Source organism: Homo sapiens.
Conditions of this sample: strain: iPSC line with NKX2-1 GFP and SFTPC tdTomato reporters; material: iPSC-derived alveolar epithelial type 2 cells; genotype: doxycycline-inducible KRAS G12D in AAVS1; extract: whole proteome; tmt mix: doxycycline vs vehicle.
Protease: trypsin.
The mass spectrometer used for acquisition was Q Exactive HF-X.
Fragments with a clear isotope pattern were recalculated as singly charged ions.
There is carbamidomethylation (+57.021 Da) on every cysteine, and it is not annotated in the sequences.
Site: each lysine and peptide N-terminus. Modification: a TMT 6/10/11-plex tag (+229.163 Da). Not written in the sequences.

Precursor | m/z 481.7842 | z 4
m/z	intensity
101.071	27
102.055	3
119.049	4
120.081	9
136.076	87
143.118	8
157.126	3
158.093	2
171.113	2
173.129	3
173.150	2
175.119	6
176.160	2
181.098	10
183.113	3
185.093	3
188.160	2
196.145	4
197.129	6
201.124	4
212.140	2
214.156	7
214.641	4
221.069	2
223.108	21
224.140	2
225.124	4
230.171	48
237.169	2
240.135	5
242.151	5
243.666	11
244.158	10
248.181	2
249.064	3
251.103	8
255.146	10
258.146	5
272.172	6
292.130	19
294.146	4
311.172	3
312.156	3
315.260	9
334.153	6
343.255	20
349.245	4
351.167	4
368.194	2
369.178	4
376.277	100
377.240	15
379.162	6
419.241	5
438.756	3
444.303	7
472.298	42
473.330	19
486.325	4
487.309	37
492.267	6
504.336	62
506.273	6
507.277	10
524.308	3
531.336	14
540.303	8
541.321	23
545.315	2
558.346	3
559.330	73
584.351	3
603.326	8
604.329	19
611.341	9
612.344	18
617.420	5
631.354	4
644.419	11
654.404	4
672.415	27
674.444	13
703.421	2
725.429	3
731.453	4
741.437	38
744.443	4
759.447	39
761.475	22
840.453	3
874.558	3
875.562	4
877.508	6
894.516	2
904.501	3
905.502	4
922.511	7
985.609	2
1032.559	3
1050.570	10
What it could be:
1. LESLSYQLSGLQK - 0.99
Formula: C81[13C]8H148N18[15N]2O26 | Error: -0.3 ppm | Bonds covered: 12 of 12 | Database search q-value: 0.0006 | From protein: Lamin-B2 (LMNB2, Q03252) | Residues: 314-326
Ion assignments: 101.071 immonium Q, 102.055 immonium E, 136.076 immonium Y, 143.118 GL-CO internal, 171.113 GL internal, 173.129 SL-CO internal, 183.113 SL-H2O internal, 201.124 SL internal, 214.156 QL-CO internal, 223.108 SY-CO internal, 230.171 whole tag, 240.135 LSG-H2O internal, 242.151 QL internal, 244.158 y2-NH3²⁺, 251.103 SY internal, 258.146 LSG internal, 292.130 YQ internal, 315.260 a1, 343.255 b1, 376.277 y1, 379.162 SYQ internal, 444.303 a2, 472.298 b2, 486.325 y2-H2O, 487.309 y2-NH3, 504.336 y2, 531.336 a3, 541.321 b3-H2O, 559.330 b3, 617.420 y3, 644.419 a4, 654.404 b4-H2O, 672.415 b4, 674.444 y4, 731.453 a5, 741.437 b5-H2O, 744.443 y5-NH3, 759.447 b5, 761.475 y5, 874.558 y6, 894.516 a6, 904.501 b6-H2O, 922.511 b6, 1032.559 b7-H2O, 1050.570 b7